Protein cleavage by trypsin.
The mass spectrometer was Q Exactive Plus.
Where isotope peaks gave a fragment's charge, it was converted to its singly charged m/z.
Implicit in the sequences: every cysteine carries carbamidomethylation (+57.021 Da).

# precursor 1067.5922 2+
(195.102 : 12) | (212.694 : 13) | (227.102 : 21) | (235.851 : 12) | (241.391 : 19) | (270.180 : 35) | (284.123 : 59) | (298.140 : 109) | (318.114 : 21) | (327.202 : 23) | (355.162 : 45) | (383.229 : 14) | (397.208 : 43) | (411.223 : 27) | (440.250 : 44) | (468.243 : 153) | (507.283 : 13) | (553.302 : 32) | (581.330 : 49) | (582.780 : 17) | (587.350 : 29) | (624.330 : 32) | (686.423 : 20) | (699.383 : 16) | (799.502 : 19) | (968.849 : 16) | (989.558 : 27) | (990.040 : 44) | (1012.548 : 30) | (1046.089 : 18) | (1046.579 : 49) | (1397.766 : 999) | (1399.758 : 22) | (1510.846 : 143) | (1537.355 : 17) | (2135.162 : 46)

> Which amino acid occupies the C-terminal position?
R = arginine.

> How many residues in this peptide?
Number of residues: 19.

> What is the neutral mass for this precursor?
2133.170 Da. Working: subtract the proton mass 1.00728 from the m/z, then multiply by 2.

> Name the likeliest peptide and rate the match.
[Carbamyl]-LLGPEALPDEEKLVLEVAR
Chance of being right: 0.85
Lower-ranked matches: something unlisted [0.15]

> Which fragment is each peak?
587.350 is y5 | 686.423 is y6 | 799.502 is y7 | 1397.766 is y12 | 699.383 is y12 2+ | 1510.846 is y13 | 989.558 is y18 2+ | 270.180 is b2 | 327.202 is b3 | 553.302 is b5 | 624.330 is b6 | 227.102 is internal-PE | 284.123 is internal-GPE | 298.140 is internal-PEA | 355.162 is internal-GPEA | 397.208 is internal-LGPE | 411.223 is internal-PEAL

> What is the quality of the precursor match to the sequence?
By calculation the m/z is 1067.5913, which means an error of +0.8 ppm.